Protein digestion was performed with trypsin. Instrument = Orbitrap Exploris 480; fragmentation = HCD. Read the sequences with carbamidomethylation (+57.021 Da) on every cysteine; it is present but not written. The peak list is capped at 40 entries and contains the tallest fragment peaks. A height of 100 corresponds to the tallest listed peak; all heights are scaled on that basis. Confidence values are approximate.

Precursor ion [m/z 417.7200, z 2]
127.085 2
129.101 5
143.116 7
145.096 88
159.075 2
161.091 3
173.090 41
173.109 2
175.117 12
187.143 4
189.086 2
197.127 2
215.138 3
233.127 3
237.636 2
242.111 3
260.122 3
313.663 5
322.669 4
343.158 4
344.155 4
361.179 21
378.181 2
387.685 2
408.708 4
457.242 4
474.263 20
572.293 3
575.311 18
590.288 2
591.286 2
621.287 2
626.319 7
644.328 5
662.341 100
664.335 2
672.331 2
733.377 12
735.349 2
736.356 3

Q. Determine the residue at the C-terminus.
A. Arginine (R).

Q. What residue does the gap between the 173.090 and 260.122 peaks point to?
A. The residue mass of serine (S) is 87.032, which matches the gap of 87.032.

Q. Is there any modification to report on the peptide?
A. None to report.

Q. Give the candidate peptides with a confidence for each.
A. TASTIGER
Certainty: high, 99%
Runners-up: none close

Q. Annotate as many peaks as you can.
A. a(2) (145.10), int. AS (159.08), int. ST-CO (161.09), b(2) (173.09), y(1) (175.12), int. TI-CO (187.14), int. ST (189.09), int. TI-H2O (197.13), int. TI (215.14), y(4)^2 (237.64), b(3)-H2O (242.11), b(3) (260.12), y(6)-H2O^2 (322.67), b(4)-H2O (343.16), y(3)-NH3 (344.16), y(3) (361.18), parent-H2O^2 (408.71), y(4) (474.26), y(5) (575.31), y(6)-H2O (644.33), y(6) (662.34), y(7) (733.38)

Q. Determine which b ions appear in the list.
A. b2 and b3.

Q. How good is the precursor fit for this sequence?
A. The m/z should be 417.7194 in theory, so the error is +1.4 ppm.

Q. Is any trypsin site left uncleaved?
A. No missed cleavages.

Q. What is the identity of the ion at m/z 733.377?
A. Peak at m/z 733.377, assigned y(7): the last 7 residues (ASTIGER), charge 1+.